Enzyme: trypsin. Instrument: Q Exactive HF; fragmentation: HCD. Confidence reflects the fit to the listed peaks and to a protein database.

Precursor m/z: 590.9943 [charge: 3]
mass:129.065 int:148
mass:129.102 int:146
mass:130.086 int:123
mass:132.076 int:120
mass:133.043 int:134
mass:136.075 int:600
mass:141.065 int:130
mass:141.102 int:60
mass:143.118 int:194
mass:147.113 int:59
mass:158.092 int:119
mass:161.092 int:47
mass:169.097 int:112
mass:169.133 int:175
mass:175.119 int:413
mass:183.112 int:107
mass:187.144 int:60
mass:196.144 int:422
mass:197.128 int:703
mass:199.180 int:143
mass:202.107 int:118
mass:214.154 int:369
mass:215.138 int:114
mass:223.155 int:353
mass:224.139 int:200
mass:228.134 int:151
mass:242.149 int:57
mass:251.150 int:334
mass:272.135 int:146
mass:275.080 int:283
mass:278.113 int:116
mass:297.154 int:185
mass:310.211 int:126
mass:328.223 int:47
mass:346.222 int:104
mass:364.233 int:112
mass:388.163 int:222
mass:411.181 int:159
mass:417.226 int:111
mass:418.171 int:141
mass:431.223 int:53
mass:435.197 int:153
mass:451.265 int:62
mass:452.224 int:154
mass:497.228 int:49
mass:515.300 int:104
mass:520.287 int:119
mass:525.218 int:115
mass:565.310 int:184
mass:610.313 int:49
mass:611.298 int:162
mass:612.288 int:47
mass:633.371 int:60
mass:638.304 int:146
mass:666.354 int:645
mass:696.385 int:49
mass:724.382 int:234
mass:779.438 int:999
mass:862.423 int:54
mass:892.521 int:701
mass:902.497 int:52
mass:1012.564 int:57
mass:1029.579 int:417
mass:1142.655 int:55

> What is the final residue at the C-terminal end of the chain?
Arginine (R).

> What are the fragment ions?
y1+ 175.119 | y3+ 452.224 | y4+ 565.310 | y5+ 666.354 | y6+ 779.438 | y7+ 892.521 | y8+ 1029.579 | y9+ 1142.655 | b2+ 242.149 | y1-NH3+ 158.092 | y2-NH3+ 272.135 | y3-NH3+ 435.197 | y8-NH3+ 1012.564 | b2-H2O+ 224.139 | b4-H2O+ 451.265 | b5-H2O+ 611.298 | b6-H2O+ 724.382 | b7-NH3+ 862.423 | b7-H2O++ 431.223 | a2+ 214.154 | internal IT-CO 187.144 | internal IT-H2O 197.128 | internal IT 215.138 | internal LH-CO 223.155 | internal LN 228.134 | internal LH 251.150 | internal NC[+57.0215] 275.080 | internal YN 278.113 | internal IIT-H2O 310.211 | internal IIT 328.223 | internal LHI 364.233 | internal LNC[+57.0215] 388.163 | internal C[+57.0215]LH 411.181 | internal NC[+57.0215]LH 525.218 | imm C(cam) 133.043 | imm Y 136.075

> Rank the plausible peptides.
QLLNC[+57.0215]LHIITLYNR, 99%

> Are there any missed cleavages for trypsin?
There are none.

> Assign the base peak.
Ion y6+ is the peak at m/z 779.438: the last 6 residues (ITLYNR), charge 1+.